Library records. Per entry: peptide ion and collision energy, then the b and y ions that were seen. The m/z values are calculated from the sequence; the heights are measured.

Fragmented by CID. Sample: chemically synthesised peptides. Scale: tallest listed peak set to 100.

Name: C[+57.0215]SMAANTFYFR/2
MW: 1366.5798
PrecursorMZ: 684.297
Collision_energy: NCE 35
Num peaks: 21
248.070 12 b2
322.187 19 y2
379.110 48 b3
450.148 19 b4
459.727 5 y7²⁺
485.251 50 y3
521.185 17 b5
560.766 10 y9²⁺
604.282 7 y10²⁺
632.319 38 y4
635.228 19 b6
733.367 33 y5
736.275 12 b7
847.410 76 y6
883.344 12 b8
918.447 100 y7
989.484 74 y8
1046.407 10 b9
1120.524 55 y9
1193.475 7 b10
1207.556 5 y10

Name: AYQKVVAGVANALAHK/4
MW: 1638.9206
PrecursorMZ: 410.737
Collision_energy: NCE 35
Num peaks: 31
147.113 3 y1
235.108 12 b2
284.172 4 y2
294.171 4 y9³⁺
295.668 8 b5²⁺
317.851 13 y10³⁺
327.190 5 y6²⁺
345.203 18 b6²⁺
350.873 6 y11³⁺
355.209 5 y3
363.166 8 b3
380.721 6 b7²⁺
383.896 4 y12³⁺
426.594 9 y13³⁺
440.754 56 y9²⁺
468.293 5 y4
469.281 73 y14³⁺
476.272 100 y10²⁺
491.261 5 b4
494.285 5 b10²⁺
498.612 27 b15³⁺
523.635 36 y15³⁺
525.806 28 y11²⁺
539.330 4 y5
551.306 8 b11²⁺
575.341 5 y12²⁺
586.825 6 b12²⁺
590.330 12 b5
653.373 4 y6
689.398 5 b6
724.410 3 y7

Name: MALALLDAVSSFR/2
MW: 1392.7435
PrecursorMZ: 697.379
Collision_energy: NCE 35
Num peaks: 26
203.085 2 b2
316.169 12 b3
322.187 12 y2
387.206 17 b4
391.196 6 y7²⁺
409.219 66 y3
496.251 100 y4
500.290 37 b5
504.280 4 y9²⁺
539.798 4 y10²⁺
595.320 37 y5
596.340 22 y11²⁺
613.374 46 b6
631.859 8 y12²⁺
666.357 37 y6
728.401 19 b7
781.384 86 y7
799.438 27 b8
894.468 82 y8
898.507 73 b9
985.539 47 b10
1007.552 37 y9
1072.571 4 b11
1078.589 20 y10
1191.673 7 y11
1219.639 3 b12

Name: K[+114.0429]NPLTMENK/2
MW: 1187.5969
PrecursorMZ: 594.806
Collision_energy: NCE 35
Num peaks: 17
261.156 7 y2
311.647 3 y5²⁺
357.188 16 b2
390.198 3 y3
454.241 1 b3
473.737 1 y8²⁺
521.239 11 y4
521.753 3 b8²⁺
567.325 8 b4
622.286 14 y5
668.373 6 b5
735.371 2 y6
799.413 5 b6
832.423 100 y7
928.456 10 b7
946.466 4 y8
1042.499 4 b8

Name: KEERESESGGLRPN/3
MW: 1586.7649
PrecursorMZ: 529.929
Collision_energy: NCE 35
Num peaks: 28
230.114 7 y2
258.145 1 b2
307.174 2 y6²⁺
336.669 2 b5²⁺
350.690 7 y7²⁺
380.185 4 b6²⁺
386.215 9 y3
387.187 3 b3
415.212 2 y8²⁺
444.707 18 b7²⁺
488.223 20 b8²⁺
499.299 11 y4
516.733 5 b9²⁺
545.244 4 b10²⁺
556.320 18 y5
601.300 7 y11²⁺
601.786 11 b11²⁺
613.342 31 y6
665.821 54 y12²⁺
672.331 3 b5
679.837 10 b12²⁺
700.374 30 y7
728.363 17 b13²⁺
730.342 100 y13²⁺
759.363 1 b6
829.416 4 y8
888.406 4 b7
916.448 3 y9

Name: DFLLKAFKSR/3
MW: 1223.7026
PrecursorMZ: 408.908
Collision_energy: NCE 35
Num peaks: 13
175.119 2 y1
262.151 3 y2
263.103 9 b2
304.679 2 y5²⁺
368.727 10 y6²⁺
376.187 2 b3
390.246 3 y3
425.269 43 y7²⁺
482.287 100 b8²⁺
537.314 2 y4
555.345 3 y9²⁺
608.352 6 y5
736.446 1 y6

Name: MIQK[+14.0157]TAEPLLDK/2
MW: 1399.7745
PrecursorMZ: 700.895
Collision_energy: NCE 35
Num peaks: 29
245.132 6 b2
262.140 21 y2
357.705 2 y6²⁺
373.190 6 b3
375.224 18 y3
408.718 2 b7²⁺
443.748 5 y8²⁺
457.244 14 b8²⁺
488.308 3 y4
513.786 6 b9²⁺
514.803 7 y9²⁺
515.301 6 b4
570.328 18 b10²⁺
578.832 25 y10²⁺
585.361 78 y5
616.349 12 b5
627.842 4 b11²⁺
635.374 6 y11²⁺
687.386 16 b6
714.403 4 y6
785.440 9 y7
816.428 100 b7
886.488 27 y8
913.481 2 b8
1026.565 28 b9
1028.599 18 y9
1139.649 38 b10
1156.657 5 y10
1254.676 36 b11

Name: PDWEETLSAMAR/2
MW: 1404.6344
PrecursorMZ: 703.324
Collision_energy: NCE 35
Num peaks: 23
213.087 8 b2
246.156 7 y2
324.679 2 y6²⁺
377.197 19 y3
399.166 20 b3
448.234 35 y4
528.209 32 b4
535.266 93 y5
597.285 15 y10²⁺
648.350 49 y6
654.798 3 y11²⁺
657.251 40 b5
749.397 85 y7
758.299 18 b6
871.383 19 b7
878.440 100 y8
958.415 12 b8
1007.483 49 y9
1029.452 5 b9
1160.493 5 b10
1193.562 48 y10
1231.530 3 b11
1308.589 10 y11

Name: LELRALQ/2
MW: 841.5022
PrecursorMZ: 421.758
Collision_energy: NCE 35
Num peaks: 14
147.076 17 y1
243.134 45 b2
244.153 5 y4²⁺
260.160 4 y2
331.198 4 y3
348.724 2 b6²⁺
356.218 9 b3
365.216 5 y6²⁺
487.299 13 y4
512.319 5 b4
583.356 8 b5
600.383 100 y5
696.440 51 b6
729.425 10 y6